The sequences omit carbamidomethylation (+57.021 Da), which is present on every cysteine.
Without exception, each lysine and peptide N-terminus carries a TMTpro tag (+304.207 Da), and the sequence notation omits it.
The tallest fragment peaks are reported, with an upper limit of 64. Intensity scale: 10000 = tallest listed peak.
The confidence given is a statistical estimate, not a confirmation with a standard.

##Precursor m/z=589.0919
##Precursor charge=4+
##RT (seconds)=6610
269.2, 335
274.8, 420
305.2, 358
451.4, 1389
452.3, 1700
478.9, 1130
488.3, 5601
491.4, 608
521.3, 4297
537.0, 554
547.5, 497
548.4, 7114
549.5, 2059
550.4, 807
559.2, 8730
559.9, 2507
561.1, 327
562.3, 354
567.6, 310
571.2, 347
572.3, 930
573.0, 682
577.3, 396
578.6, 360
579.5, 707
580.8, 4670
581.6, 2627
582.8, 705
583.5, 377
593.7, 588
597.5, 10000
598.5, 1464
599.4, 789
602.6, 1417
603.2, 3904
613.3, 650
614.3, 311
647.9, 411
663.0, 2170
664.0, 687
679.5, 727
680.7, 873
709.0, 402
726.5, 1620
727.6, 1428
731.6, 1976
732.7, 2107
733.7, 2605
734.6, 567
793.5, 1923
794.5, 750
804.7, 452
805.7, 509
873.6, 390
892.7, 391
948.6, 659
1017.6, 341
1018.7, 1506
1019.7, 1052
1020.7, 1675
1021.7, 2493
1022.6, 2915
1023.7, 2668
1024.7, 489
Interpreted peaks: 451.4 y1 +K; 548.4 y2 +P; 679.5 y3 +M; 793.5 y4 +N; 892.7 y5 +V; 580.8 y7^2 +MH; 491.4 b3^2 +LKM; 597.5 b5^2 +PD; 663.0 b6^2 +M; 731.6 b7^2 +H; 488.3 b7^3; 521.3 b8^3 +V; 559.2 b9^3 +N; 549.5 y2 M+1; 794.5 y4 M+1
Candidates: {"LKMPDMHVNMPK": 0.98}
PTMs: only the fixed ones
Molecular formula: C86[13C]21H180N20[15N]6O25S3
Monoisotopic mass: 2352.3302 Da
Intensity explained: 50%
Cleavages seen: 8 of 11
Neutral mass: 2352.338 Da
Order not shown by the fragments: L1-M3, P4-D5

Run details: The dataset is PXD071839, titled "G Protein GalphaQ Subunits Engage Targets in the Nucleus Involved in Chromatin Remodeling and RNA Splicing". Material from Homo sapiens was analysed. The sample: strain: HEK293A; material: cells; extract: streptavidin pulldown of biotinylated proteins; multiplexed conditions: Galphaq(Q209L)-TurboID, Galphaq(wild type)-TurboID, TurboID-CaaX control. Enzyme used for proteolysis: trypsin. Precursors were fragmented using CID; instrument: Orbitrap Fusion. Fragment tolerance: 0.5 m/z.